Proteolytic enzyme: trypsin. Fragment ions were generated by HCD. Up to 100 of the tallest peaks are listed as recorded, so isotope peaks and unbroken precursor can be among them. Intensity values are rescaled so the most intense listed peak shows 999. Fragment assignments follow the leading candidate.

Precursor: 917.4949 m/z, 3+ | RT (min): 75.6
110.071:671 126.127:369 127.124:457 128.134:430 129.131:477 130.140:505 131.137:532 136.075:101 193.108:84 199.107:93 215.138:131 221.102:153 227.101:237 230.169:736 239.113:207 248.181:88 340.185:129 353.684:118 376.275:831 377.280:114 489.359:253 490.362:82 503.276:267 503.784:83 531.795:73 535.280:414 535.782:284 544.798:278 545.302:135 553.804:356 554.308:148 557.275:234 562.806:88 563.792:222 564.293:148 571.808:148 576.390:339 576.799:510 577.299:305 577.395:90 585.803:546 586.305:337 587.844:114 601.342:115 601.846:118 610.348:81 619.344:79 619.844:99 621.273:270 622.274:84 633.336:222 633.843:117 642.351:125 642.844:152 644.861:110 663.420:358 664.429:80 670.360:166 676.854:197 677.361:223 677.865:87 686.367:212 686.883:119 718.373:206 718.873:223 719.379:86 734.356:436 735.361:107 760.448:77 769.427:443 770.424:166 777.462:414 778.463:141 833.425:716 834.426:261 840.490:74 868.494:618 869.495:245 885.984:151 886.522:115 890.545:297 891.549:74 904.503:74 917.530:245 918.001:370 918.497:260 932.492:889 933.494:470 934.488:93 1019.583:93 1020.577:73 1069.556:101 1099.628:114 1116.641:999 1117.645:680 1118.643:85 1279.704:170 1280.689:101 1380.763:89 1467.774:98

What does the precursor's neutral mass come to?
2749.463 Da, where the mass equals 3 times (m/z − 1.00728).

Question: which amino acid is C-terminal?
It is lysine (K).

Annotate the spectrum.
110.071 [immonium H] | 126.127 [reporter ion] | 127.124 [reporter ion] | 128.134 [reporter ion] | 129.131 [reporter ion] | 130.140 [reporter ion] | 131.137 [reporter ion] | 136.075 [immonium Y] | 199.107 [internal-PE-CO] | 215.138 [internal-TL] | 221.102 [internal-HT-H2O] | 227.101 [internal-PE] | 230.169 [intact tag] | 239.113 [internal-HT] | 340.185 [internal-PEL] | 376.275 [y1] | 377.280 [y1 iso1] | 489.359 [y2] | 490.362 [y2 iso1] | 535.280 [b7++] | 535.782 [b7++ iso1] | 557.275 [b3-CH4SO] | 576.390 [y3] | 576.799 [b8-H2O++] | 577.299 [b8-H2O++ iso1] | 577.395 [y3 iso1] | 585.803 [b8++] | 586.305 [b8++ iso1] | 621.273 [b3] | 622.274 [b3 iso1] | 633.336 [b9-H2O++] | 633.843 [b9-H2O++ iso1] | 642.351 [b9++] | 663.420 [y4] | 664.429 [y4 iso1] | 670.360 [b4-CH4SO] | 676.854 [b10-H2O++] | 677.361 [b10-H2O++ iso1] | 677.865 [b10-H2O++ iso2] | 734.356 [b4] | 735.361 [b4 iso1] | 769.427 [b5-CH4SO] | 770.424 [b5-CH4SO iso1] | 777.462 [y5] | 778.463 [y5 iso1] | 833.425 [b5] | 834.426 [b5 iso1] | 868.494 [b6-CH4SO] | 869.495 [b6-CH4SO iso1] | 890.545 [y6] | 891.549 [y6 iso1] | 904.503 [a6] | 932.492 [b6] | 933.494 [b6 iso1] | 1019.583 [y7] | 1020.577 [y7 iso1] | 1069.556 [b7] | 1116.641 [y8] | 1117.645 [y8 iso1] | 1118.643 [y8 iso2] | 1279.704 [y9] | 1380.763 [y10] | 1467.774 [y11]

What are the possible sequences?
[TMT6plex]-EM[Oxidation]DIVVHTLSTYPELNSSIK[TMT6plex]
Conf.: 99%

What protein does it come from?
Vacuolar protein sorting-associated protein 26B (VPS26B, Q4G0F5, Homo sapiens), residues 144 to 163 (not unique: other genes encoding it, 1).

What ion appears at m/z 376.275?
At m/z 376.275 the ion is y1, which denotes the last residue (K), charge 1+.

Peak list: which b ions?
b3, b4, b5, b6, b7, b8 and b9.